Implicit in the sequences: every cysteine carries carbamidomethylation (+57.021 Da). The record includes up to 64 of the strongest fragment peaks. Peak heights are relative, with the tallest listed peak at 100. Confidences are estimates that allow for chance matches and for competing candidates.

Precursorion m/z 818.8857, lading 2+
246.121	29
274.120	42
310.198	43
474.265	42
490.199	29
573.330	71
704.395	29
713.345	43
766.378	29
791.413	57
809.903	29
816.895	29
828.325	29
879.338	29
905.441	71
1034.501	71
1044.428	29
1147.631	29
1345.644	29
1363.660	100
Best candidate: SWTDLENSMVAVER
Posterior probability: 99%
Calculated monoisotopic mass: 1635.7563 Da
Precursor mass error: +0.4 ppm
Explained intensity: 67%
Bond coverage: 7 of 13
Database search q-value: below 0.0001
Protein match: ATP-binding cassette sub-family C member 6 (Abcc6, Q9R1S7)
Position in protein: 1217-1230
Species: Mus musculus
Stretches of unproven order: S1-W2, T3-D4, S8-M9, A11-R14
Identified fragments:
246.121	29 = a2+
274.120	42 = b2+
310.198	43 = ?
474.265	42 = y4+
490.199	29 = b4+
573.330	71 = y5+
704.395	29 = ?
713.345	43 = ?
766.378	29 = y13-H2O++
791.413	57 = y7+
809.903	29 = ?
816.895	29 = ?
828.325	29 = ?
879.338	29 = ?
905.441	71 = y8+
1034.501	71 = y9+
1044.428	29 = ?
1147.631	29 = ?
1345.644	29 = y12-H2O+
1363.660	100 = y12+

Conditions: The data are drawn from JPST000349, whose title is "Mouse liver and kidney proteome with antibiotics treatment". Species: Mus musculus. Sample details: material: liver. Protein cleavage by trypsin. The data come from TripleTOF 5600.